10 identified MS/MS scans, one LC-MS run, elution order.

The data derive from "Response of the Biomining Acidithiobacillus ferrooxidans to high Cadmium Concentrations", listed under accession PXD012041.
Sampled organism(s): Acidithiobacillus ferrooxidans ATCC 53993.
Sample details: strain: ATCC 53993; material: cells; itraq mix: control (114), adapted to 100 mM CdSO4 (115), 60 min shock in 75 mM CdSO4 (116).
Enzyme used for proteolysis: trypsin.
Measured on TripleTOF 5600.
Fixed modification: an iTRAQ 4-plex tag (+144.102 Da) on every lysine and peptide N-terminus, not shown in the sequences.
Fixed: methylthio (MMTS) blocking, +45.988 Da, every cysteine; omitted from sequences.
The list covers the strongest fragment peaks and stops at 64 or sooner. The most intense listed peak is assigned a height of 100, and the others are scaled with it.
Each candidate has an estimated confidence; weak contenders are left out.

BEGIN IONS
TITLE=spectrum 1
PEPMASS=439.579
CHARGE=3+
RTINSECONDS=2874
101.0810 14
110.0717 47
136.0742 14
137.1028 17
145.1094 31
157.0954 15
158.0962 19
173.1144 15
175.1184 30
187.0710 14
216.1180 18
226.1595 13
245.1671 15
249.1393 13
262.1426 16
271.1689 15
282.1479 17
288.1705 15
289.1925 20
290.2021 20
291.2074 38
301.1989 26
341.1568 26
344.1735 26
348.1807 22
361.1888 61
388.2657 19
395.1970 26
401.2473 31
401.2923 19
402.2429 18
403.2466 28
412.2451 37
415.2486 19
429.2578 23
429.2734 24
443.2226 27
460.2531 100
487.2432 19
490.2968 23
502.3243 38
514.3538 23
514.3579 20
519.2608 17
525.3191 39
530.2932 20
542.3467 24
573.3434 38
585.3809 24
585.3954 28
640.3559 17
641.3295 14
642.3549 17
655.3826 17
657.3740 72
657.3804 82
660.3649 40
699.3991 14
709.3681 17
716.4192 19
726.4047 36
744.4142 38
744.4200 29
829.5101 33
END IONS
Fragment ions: y4 (460.2531); b4 (657.3804); y3 (361.1888); y6 (660.3649); b3-NH3 (525.3191); y5 (573.3434); b5 (744.4142); b2-NH3 (412.2451); b5-H2O (726.4047); cleaved tag (145.1094); y1 (175.1184); y4-NH3 (443.2226); b3 (542.3467); b2 (429.2734); b6²⁺ (429.2578); a3 (514.3579); a5 (716.4192); y6-H2O (642.3549); b4-NH3 (640.3559)
Likeliest peptide: RQLDSIVGER
Certainty: 99%
Explained intensity: 41%

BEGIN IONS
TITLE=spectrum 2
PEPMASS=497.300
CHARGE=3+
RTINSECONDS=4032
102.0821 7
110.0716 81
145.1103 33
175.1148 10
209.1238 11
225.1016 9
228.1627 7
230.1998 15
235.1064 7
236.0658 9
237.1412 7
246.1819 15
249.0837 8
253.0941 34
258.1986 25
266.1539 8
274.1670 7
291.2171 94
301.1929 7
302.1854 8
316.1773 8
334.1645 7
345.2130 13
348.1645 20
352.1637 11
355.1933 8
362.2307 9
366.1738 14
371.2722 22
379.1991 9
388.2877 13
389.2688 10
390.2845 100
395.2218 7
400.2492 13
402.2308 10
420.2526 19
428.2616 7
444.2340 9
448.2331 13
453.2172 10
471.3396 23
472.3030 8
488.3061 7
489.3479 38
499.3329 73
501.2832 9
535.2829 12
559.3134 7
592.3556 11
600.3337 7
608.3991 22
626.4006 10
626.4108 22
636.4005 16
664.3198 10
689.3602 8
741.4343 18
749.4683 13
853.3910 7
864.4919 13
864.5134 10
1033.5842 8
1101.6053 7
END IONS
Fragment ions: y2 (390.2845); y1 (291.2171); immonium H (110.0716); b3 (499.3329); y3 (489.3479); int. DH (253.0941); cleaved tag (145.1103); a3 (471.3396); y4-H2O (608.3991); b2 (371.2722); y4 (626.4108); y5 (741.4343); b4 (636.4005); a1 (230.1998); int. HID (366.1738); b5 (749.4683); b6 (864.5134); b7²⁺ (501.2832)
Likeliest peptide: ILQHIDHVVK
Certainty: 99%
Explained intensity: 58%; Protein: 2-dehydro-3-deoxyphosphooctonate aldolase (kdsA, B5EPM6)

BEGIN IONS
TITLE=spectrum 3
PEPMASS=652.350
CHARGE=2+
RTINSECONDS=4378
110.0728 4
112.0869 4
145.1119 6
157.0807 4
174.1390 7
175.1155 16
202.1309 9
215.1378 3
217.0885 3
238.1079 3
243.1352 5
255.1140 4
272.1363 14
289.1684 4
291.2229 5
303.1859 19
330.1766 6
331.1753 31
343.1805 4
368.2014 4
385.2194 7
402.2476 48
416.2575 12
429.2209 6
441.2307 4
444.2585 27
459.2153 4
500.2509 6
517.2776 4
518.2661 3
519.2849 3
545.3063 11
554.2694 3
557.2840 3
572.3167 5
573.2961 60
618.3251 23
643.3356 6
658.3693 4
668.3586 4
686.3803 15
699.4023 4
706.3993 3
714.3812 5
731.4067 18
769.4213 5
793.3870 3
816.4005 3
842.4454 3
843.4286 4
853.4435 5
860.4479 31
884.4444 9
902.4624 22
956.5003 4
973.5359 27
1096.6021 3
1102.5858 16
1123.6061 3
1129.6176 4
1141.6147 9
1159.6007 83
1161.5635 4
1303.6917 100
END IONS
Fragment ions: b4 (573.2961); y3 (402.2476); b2 (331.1753); y7 (860.4479); y8 (973.5359); b3 (444.2585); y5 (618.3251); b7 (902.4624); y6 (731.4067); y9 (1102.5858); y1 (175.1155); b5 (686.3803); y2-NH3 (272.1363); a3 (416.2575); a4 (545.3063); b7-H2O (884.4444); b1 (202.1309); a1 (174.1390); y3-NH3 (385.2194); y4-NH3 (500.2509); y6-NH3 (714.3812); b6-H2O (769.4213); int. EL (243.1352); y8-NH3 (956.5003); y7-NH3 (843.4286); immonium R-NH3 (112.0869); y4 (517.2776); y7-H2O (842.4454); int. IT (215.1378)
Likeliest peptide: GELEITDLNR
Certainty: 99%
Explained intensity: 57%

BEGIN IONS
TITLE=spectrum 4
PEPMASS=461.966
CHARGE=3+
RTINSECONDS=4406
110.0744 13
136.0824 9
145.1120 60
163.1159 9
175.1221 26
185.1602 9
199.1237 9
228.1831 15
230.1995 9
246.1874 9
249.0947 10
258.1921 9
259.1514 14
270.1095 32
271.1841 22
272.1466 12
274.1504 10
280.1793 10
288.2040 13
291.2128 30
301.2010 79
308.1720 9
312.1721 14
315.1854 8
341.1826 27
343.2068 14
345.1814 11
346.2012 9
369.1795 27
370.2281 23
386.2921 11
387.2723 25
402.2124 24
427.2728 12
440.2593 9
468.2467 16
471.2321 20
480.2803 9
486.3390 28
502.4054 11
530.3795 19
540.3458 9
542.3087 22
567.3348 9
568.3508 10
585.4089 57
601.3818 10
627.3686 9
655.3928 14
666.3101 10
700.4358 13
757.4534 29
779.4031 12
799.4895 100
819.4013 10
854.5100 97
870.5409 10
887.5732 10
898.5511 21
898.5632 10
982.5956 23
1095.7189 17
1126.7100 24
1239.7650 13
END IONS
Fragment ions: b5 (799.4895); y8 (854.5100); y5 (585.4089); int. PGD (270.1095); y7 (757.4534); y4 (486.3390); int. PGDV (369.1795); y1 (175.1221); y3 (387.2723); y9 (1126.7100); y7-H2O²⁺ (370.2281); int. KPGD (542.3087); int. PGDVV (468.2467); y2 (288.2040); y6 (700.4358); b6 (898.5632); b8-NH3²⁺ (540.3458); a1 (230.1995); b1 (258.1921)
Likeliest peptide: IKPGDVVVIR
Certainty: 99%
Explained intensity: 45%; Protein: Dihydroxy-acid dehydratase (ilvD-1, B7JB12)

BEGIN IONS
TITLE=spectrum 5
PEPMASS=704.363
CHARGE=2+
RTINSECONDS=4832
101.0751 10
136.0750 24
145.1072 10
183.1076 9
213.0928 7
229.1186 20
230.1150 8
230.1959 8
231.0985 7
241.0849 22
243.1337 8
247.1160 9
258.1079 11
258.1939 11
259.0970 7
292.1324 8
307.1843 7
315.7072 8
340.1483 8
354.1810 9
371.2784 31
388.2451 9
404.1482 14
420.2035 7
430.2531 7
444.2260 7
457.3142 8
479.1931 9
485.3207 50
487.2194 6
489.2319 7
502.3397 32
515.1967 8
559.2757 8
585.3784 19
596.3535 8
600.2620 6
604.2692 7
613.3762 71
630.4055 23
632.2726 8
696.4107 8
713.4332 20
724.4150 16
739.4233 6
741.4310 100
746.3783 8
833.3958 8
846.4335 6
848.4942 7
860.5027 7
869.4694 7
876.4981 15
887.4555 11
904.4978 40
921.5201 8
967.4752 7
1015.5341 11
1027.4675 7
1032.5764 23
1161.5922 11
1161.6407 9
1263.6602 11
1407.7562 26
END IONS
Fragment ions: b5 (741.4310); b4 (613.3762); b3 (485.3207); b6 (904.4978); b2 (371.2784); immonium Y (136.0750); b7 (1032.5764); y2-H2O (229.1186); b5-NH3 (724.4150); b7-NH3 (1015.5341); b1 (258.1939); b8 (1161.5922); int. QE (258.1079); a1 (230.1959); int. QE-CO (230.1150); b4-NH3 (596.3535)
Likeliest peptide: LLNQQYQEEV
Certainty: 99%
Explained intensity: 48%

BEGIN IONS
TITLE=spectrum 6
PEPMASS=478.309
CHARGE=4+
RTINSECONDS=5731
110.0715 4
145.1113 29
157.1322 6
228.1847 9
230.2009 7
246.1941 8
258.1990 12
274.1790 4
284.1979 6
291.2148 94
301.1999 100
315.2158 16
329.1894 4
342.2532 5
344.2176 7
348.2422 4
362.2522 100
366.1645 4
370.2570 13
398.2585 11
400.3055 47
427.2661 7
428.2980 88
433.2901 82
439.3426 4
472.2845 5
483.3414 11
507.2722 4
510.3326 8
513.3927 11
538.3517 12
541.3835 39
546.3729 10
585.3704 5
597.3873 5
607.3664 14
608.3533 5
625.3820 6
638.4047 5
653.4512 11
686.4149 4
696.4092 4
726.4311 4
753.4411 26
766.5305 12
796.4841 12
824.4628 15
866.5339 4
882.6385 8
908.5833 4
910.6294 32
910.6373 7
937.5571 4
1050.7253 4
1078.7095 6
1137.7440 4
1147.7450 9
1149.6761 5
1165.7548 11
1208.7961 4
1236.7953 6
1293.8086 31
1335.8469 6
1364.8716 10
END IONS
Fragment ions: y2 (362.2522); y1 (291.2148); b3 (428.2980); y3 (433.2901); a3 (400.3055); b4 (541.3835); b6 (910.6294); b11 (1293.8086); b2 (315.2158); int. PK (370.2570); int. IPK (483.3414); b9 (1165.7548); y4 (546.3729); b9-H2O (1147.7450); a6 (882.6385); a1 (230.2009); int. PKPAS (625.3820); b8 (1078.7095); b10 (1236.7953); int. GLI (284.1979); b11-H2O²⁺ (638.4047); a8 (1050.7253); a10 (1208.7961)
Likeliest peptide: LGLIPKPASAGALAAK
Certainty: 99%
Explained intensity: 60%; Protein: Thiol:disulfide interchange protein DsbG (DN052_00115, A0A2W1KQH2)
Probably mixed in: AAGYQITLLSRP, charge 3, m/z 478.61; its peaks: y4 (472.2845); b4 (507.2722); y5 (585.3704); y6 (686.4149)

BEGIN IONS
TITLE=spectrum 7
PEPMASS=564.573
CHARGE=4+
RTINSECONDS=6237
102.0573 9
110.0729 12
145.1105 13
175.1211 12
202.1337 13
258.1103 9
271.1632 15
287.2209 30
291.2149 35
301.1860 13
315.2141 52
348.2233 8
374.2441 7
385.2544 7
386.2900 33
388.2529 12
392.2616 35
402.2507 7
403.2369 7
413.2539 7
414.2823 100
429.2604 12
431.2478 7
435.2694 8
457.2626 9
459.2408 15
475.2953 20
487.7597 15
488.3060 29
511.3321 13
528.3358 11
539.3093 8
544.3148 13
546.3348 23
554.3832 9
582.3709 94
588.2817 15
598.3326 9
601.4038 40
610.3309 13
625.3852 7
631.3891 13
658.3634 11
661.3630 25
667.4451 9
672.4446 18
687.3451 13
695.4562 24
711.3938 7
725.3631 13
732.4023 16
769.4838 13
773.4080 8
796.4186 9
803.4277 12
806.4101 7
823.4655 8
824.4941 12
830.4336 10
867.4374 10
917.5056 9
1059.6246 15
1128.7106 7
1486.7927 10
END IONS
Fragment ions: y5 (601.4038); y6 (672.4446); b6²⁺ (487.7597); cleaved tag (145.1105); b7²⁺ (544.3148); y7 (769.4838); y1 (175.1211); immonium H (110.0729); b9²⁺ (658.3634); b11 (1486.7927); b5 (917.5056); y7²⁺ (385.2544)
Likeliest peptide: HAKYEGILDGNPAITVLR
Certainty: 90%
Explained intensity: 16%; Protein: Mercuric reductase (merA, P17239)

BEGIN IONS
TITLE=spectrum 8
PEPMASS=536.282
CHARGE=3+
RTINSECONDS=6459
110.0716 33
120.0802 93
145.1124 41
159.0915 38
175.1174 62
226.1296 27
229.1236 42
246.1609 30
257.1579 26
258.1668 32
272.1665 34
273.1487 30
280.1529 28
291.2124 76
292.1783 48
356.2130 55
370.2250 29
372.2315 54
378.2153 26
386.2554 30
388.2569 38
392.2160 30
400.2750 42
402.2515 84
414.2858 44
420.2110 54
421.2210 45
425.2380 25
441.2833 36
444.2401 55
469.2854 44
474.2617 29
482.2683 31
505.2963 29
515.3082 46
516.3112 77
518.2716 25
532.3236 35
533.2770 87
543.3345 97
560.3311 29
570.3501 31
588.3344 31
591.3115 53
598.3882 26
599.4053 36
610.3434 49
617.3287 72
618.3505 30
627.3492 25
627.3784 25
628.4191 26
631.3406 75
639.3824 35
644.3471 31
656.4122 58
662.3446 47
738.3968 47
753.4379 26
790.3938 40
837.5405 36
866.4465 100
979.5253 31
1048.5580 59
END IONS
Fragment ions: b4 (533.2770); y4 (516.3112); y5 (631.3406); y1 (175.1174); b3 (420.2110); b4-CH4SO (469.2854); a3 (392.2160)
Likeliest peptide: M[Oxidation]AGLASDGLDLLDR
Certainty: 90%
Explained intensity: 15%; Protein: DUF1641 domain-containing protein (DN052_09355, A0A2W1K283)

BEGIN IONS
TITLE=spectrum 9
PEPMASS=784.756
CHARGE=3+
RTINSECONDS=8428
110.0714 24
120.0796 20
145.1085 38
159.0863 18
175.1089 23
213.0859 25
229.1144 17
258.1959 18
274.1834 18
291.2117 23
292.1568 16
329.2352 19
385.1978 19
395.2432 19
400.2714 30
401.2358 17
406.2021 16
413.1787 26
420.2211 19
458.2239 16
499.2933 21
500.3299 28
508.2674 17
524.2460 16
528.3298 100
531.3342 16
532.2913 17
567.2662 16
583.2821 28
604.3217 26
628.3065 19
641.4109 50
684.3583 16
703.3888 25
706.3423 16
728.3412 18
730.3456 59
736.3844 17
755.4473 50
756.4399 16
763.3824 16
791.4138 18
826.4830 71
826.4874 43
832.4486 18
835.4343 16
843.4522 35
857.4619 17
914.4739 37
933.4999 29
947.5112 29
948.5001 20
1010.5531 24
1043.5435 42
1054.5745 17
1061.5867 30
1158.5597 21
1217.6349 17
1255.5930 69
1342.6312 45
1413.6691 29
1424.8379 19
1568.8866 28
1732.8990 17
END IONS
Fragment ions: b4 (528.3298); y11 (1255.5930); y6 (730.3456); b5 (641.4109); b6 (755.4473); y12 (1342.6312); b7 (826.4874); cleaved tag (145.1085); y8 (914.4739); y7 (843.4522); b3 (400.2714); y13 (1413.6691); y5 (583.2821); a4 (500.3299); int. PD (213.0859); y10 (1158.5597); immonium F (120.0796); y11²⁺ (628.3065); y4 (420.2211); b2 (329.2352); b1 (258.1959)
Likeliest peptide: IAAQLNALASPDEAIFYTSGR
Certainty: 99%
Explained intensity: 46%; Protein: CbbBc protein (DN052_04180, A0A2W1KSQ0)

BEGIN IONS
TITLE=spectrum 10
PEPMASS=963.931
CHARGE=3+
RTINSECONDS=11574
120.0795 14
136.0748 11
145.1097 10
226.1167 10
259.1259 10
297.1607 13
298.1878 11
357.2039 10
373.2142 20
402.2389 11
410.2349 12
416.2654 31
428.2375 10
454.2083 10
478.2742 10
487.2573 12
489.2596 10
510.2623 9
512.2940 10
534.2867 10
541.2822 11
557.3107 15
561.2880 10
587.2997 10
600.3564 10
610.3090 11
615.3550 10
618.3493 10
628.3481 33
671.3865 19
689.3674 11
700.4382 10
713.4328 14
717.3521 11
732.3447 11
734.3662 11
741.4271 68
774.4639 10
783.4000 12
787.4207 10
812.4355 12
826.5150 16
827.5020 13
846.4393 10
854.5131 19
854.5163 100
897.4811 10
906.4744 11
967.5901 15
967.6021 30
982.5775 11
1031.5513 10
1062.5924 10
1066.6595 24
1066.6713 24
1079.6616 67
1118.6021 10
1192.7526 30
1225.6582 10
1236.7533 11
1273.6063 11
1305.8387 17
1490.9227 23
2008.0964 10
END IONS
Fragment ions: b6 (741.4271); y10 (1079.6616); b5 (628.3481); b3 (416.2654); y11 (1192.7526); b9 (1066.6595); y14 (1490.9227); y3 (373.2142); b7 (854.5131); y12 (1305.8387); a7 (826.5150); b8 (967.5901); a6 (713.4328); y15²⁺ (827.5020); immonium Y (136.0748); b11 (1236.7533); cleaved tag (145.1097)
Likeliest peptide: SLAPDLLIVVAYGQILPQAILALPTR
Certainty: 90%
Explained intensity: 40%; Protein: Methionyl-tRNA formyltransferase (fmt, B5EJ84)